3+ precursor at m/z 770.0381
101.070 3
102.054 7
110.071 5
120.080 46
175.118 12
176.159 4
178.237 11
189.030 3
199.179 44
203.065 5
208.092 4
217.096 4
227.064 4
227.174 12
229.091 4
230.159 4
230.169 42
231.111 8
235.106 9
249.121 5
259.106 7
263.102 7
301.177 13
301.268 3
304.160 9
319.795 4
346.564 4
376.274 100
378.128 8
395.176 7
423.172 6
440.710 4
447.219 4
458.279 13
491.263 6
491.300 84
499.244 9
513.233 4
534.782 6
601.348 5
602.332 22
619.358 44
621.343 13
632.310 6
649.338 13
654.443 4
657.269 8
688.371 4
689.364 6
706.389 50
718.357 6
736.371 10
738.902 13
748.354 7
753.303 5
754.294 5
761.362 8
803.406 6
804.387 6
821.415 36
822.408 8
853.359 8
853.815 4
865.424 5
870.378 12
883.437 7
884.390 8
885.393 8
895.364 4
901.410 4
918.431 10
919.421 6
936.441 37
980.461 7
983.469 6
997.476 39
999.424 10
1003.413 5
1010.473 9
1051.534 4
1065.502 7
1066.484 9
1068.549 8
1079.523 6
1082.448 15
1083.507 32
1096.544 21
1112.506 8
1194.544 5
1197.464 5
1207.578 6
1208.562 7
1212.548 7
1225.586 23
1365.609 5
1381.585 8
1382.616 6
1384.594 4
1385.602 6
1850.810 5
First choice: IINNGHSFNVEFDDSQDK[+229.1629]
ID confidence: very strong, 99%
Also possible: none found
Mods: a TMT 6/10/11-plex tag on K18
Calculated mass: 2307.0970 Da
Precursor mass error: -2.0 ppm
Explained intensity: 73%
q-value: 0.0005
Organism: Felis catus
Measured neutral mass: 2307.092 Da
Order not fixed by the main ion series: N3-H6
Assignments:
101.070  Q immonium
102.054  E immonium
110.071  H immonium
120.080  F immonium
199.179  a2
203.065  int(DS)
217.096  int(SF-H2O)
227.174  b2
229.091  int(NN)
230.169  intact tag
235.106  int(SF)
263.102  int(FD)
301.177  y3-H2O^2+
376.274  y1
378.128  int(FDD)
423.172  int(NNGH)
491.300  y2
499.244  b9^2+
601.348  y3-H2O
602.332  y3-NH3
619.358  y3
621.343  a6
632.310  b6-NH3
649.338  b6
688.371  y4-H2O
689.364  y4-NH3
706.389  y4
718.357  b7-H2O
736.371  b7
803.406  y5-H2O
804.387  y5-NH3
821.415  y5
865.424  b8-H2O
883.437  b8
918.431  y6-H2O
919.421  y6-NH3
936.441  y6
980.461  b9-NH3
997.476  b9
1065.502  y7-H2O
1066.484  y7-NH3
1068.549  a10
1079.523  b10-NH3
1083.507  y7
1096.544  b10
1194.544  y8-H2O
1207.578  b11-H2O
1208.562  b11-NH3
1212.548  y8
1225.586  b11

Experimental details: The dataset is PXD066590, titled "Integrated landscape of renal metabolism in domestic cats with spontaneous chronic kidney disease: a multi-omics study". Source species: Felis catus. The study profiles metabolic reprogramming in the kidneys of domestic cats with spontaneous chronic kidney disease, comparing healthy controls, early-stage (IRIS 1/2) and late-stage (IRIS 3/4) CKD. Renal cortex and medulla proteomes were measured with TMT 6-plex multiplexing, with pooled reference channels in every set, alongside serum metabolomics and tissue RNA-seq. Experimental condition: material: kidney cortex. Proteolysis was carried out with trypsin. Tandem mass spectra were obtained on Orbitrap Fusion Lumos.